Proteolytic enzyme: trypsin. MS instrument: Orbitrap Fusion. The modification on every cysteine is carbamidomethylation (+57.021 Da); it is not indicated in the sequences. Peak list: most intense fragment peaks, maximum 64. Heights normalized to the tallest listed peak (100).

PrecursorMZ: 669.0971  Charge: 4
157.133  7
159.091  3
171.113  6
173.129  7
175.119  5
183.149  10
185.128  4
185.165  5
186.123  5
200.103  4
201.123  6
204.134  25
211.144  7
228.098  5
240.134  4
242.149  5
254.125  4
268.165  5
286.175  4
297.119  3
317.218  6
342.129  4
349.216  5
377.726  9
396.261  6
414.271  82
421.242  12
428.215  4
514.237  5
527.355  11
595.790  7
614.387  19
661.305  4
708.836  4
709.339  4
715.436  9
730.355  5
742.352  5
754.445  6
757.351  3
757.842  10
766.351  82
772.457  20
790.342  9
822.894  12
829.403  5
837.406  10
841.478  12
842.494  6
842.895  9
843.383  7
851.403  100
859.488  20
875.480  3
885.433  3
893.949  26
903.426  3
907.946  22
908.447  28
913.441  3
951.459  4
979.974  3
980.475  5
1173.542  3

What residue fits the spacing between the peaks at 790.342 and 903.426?
The step is 113.084; leucine or isoleucine (L/I) has residue mass 113.084 and matches it.

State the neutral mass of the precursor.
(m/z − 1.00728) × 4 = 2672.359 Da.

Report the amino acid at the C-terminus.
K, that is, lysine.

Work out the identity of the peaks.
ion	m/z
y2	204.13
y3	317.22
y4	414.27
y5	527.36
y6	614.39
y7	715.44
y8	772.46
y9	859.49
b4	514.24
b5	661.31
b6	790.34
b7	903.43
b9++	595.79
b11++	708.84
b12++	766.35
b13++	822.89
b14++	851.40
b15++	907.95
b16++	951.46
b17++	979.97
y2-H2O	186.12
y4-H2O	396.26
y7-H2O++	349.22
y8-H2O	754.45
y8-H2O++	377.73
y9-H2O	841.48
y9-H2O++	421.24
b2-NH3	254.13
b9-NH3	1173.54
b12-H2O++	757.35
b12-NH3++	757.84
b14-NH3++	842.90
IG internal	171.11
LS-CO internal	173.13
LP-CO internal	183.15
LS internal	201.12
LP internal	211.14
PLG internal	268.17
PED internal	342.13
b11++ isotope	709.34
b15++ isotope	908.45
b17++ isotope	980.48

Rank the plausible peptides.
NRENFEIMRPEDIGLSGTSLPLGK (confidence 0.99)

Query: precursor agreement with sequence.
Since the calculated m/z is 669.0971, the error works out to 0.0 ppm.

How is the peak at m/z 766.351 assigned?
The peak at m/z 766.351 is the ion b12++, which here means the first 12 residues (NRENFEIMRPED), charge 2+.